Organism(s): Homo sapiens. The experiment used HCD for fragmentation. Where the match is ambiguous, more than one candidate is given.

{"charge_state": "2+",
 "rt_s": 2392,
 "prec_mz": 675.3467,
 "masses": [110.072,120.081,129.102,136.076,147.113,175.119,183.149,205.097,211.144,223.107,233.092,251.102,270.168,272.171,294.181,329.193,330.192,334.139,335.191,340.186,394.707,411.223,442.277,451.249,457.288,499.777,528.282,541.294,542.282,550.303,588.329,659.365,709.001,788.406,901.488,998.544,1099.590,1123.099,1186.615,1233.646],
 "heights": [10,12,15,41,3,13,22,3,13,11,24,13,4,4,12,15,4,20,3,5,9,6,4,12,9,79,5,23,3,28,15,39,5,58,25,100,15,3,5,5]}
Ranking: {"YSTPLEAMKGPR": "confident"}
Molecular formula: C59H96N16O18S
Monoisotopic mass: 1348.6809 Da
Explained intensity: 87%
Bonds covered: 11 of 11
Protein match: Methanethiol oxidase (SELENBP1, Q13228)
Residues: 12-23
Organism: Homo sapiens
Precursor neutral mass: 1348.679 Da
Order not fixed by the main ion series: none
Annotation:
* 136.076 = Imm-Y
* 175.119 = y1
* 183.149 = PL-CO internal
* 211.144 = PL internal
* 223.107 = a2
* 233.092 = b2-H2O
* 251.102 = b2
* 272.171 = y2
* 329.193 = y3
* 334.139 = b3-H2O
* 340.186 = PLE internal
* 394.707 = y7(2+)
* 411.223 = PLEA internal
* 451.249 = y8(2+)
* 457.288 = y4
* 499.777 = y9(2+)
* 541.294 = y10-H2O(2+)
* 550.303 = y10(2+)
* 588.329 = y5
* 659.365 = y6
* 788.406 = y7
* 901.488 = y8
* 998.544 = y9
* 1099.590 = y10
* 1186.615 = y11